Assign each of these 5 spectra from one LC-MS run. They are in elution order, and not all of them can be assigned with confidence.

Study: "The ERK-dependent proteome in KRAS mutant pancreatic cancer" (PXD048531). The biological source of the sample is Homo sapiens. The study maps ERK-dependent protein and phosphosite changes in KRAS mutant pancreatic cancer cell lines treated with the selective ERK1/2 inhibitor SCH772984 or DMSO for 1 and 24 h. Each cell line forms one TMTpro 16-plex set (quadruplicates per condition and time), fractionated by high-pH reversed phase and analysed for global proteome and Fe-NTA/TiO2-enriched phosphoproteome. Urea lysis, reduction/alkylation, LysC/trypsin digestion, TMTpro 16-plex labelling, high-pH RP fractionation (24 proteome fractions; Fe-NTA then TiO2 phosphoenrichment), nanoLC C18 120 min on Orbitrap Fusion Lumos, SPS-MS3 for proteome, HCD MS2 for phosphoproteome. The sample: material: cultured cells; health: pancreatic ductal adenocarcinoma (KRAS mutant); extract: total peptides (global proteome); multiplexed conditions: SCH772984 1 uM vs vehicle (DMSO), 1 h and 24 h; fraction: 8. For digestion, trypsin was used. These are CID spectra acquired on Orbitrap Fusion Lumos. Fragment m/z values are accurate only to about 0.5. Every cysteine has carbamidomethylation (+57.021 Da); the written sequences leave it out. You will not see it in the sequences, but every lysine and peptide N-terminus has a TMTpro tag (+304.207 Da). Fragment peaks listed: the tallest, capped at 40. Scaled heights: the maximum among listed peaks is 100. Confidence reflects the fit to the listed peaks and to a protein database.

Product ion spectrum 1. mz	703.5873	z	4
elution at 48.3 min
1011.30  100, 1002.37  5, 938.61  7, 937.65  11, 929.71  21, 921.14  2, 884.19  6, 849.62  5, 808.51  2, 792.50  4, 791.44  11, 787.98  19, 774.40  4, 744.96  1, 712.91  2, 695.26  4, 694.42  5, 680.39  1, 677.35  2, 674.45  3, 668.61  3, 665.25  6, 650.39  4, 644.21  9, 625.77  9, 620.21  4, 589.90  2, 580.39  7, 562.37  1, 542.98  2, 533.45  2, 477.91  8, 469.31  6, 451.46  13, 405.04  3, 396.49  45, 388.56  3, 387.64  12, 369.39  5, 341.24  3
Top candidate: NNFGAEPPHQN[+0.9840]GECYPNEK, moderate, 80% / another sequence or form, very low, 20%
Peak identities: y1 (451.46) | y2 (580.39) | y3 (694.42) | y4 (791.44) | y4^2 (396.49) | y5^2 (477.91) | b2 (533.45) | b3 (680.39) | b5 (808.51) | b13^2 (849.62) | b14^2 (929.71) | b15^2 (1011.30) | y4-17 (774.40) | y13^3 or b9-18^2 (625.77) | y4 iso1 (792.50)

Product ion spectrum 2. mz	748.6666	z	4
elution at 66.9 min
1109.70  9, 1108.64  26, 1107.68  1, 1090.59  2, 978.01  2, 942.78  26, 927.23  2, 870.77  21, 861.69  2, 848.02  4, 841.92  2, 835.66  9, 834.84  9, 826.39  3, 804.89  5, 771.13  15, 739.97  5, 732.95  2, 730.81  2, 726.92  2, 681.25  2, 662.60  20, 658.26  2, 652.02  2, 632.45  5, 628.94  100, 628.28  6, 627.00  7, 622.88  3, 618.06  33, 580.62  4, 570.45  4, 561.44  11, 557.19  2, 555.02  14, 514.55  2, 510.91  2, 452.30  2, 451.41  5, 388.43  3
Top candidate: FPSTETATLAQKPSQDTEK, very high, 99%
Modifications: only the fixed ones | Matched intensity: 50% | Species: Homo sapiens | Order not shown by the fragments: F1-L9, P13-T17
Peak identities: y1 (451.41) | y2 (580.62) | y7 (1108.64) | y7^2 (555.02) | y8^2 (771.13) | y9^2 (834.84) | y10^2 (870.77) | b9^2 (627.00) | b10^2 (662.60) | b12^2 (942.78) | y7-18 (1090.59) | b9-18^2 (618.06) | y7 iso1 (1109.70)

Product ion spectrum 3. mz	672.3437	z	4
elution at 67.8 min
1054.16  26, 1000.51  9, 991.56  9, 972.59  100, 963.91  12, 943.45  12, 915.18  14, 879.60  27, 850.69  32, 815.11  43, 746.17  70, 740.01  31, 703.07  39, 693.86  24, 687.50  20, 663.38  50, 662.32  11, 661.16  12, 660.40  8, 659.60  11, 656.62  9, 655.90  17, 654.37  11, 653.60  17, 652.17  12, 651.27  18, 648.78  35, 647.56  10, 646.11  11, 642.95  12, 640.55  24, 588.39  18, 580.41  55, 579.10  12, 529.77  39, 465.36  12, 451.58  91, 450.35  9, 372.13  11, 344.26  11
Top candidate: VLAVNQEN[+0.9840]EHLM[+15.9949]EDYEK, moderate, 80% / another sequence or form, very low, 20%
Peak identities: y1 (451.58) | y2 (580.41) | y10^2 (815.11) | y11^2 (879.60) | y12^2 (943.45) | y13^2 (1000.51) | b3 (588.39) | b4 (687.50) | b12^2 (850.69) | b13^2 (915.18) | b14^2 (972.59) | b15^2 (1054.16) | b9-18^2 (642.95)

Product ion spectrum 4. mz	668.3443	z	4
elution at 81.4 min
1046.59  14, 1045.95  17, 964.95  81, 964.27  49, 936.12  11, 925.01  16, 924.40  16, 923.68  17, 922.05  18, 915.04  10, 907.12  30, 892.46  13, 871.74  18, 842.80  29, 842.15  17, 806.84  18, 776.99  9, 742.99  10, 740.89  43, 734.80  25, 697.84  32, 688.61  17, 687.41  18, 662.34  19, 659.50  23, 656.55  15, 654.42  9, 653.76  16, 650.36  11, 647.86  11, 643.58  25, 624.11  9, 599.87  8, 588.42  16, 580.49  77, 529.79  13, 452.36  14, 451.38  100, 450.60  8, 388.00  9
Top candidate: VLAVNQEN[+0.9840]EHLMEDYEK, high, 90%
Modifications: deamidation on N8 | Matched intensity: 50% | Species: Homo sapiens | Order not shown by the fragments: V1-A3, N8-L11
Peak identities: y1 (451.38) | y2 (580.49) | y10^2 (806.84) | y11^2 (871.74) | y12^3 (624.11) | y13^3 (662.34) | b3 (588.42) | b4 (687.41) | b11^2 (776.99) | b12^2 (842.80) | b13^2 (907.12) | b14^2 (964.95) | b15^2 (1045.95) | y1 iso1 (452.36)

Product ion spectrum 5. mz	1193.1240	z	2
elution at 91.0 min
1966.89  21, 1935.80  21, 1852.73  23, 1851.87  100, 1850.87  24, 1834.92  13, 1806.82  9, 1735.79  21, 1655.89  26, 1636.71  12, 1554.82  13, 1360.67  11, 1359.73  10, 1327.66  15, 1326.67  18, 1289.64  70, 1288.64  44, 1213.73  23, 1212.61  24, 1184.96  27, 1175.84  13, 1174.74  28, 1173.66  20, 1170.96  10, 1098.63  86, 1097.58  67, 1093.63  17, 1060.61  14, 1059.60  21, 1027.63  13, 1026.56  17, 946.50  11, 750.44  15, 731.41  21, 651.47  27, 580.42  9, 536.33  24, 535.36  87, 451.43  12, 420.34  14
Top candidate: DDPVTNLNN[+0.9840]AFEVAEK, very high, 99%
Modifications: deamidation on N9 | Matched intensity: 49% | Species: Homo sapiens | Order not shown by the fragments: P3-V4, T5-N6, F11-E12
Peak identities: y1 (451.43) | y2 (580.42) | y3 (651.47) | y4 (750.44) | y6 (1026.56) | y7 (1097.58) | y8 (1212.61) | y9 (1326.67) | y14 (1850.87) | b1 (420.34) | b2 (535.36) | b4 (731.41) | b6 (946.50) | b7 (1059.60) | b8 (1173.66) | b9 (1288.64) | b10 (1359.73) | b2 iso1 (536.33) | y6 iso1 (1027.63) | b7 iso1 (1060.61) | y9 iso1 (1327.66) | b10 iso1 (1360.67)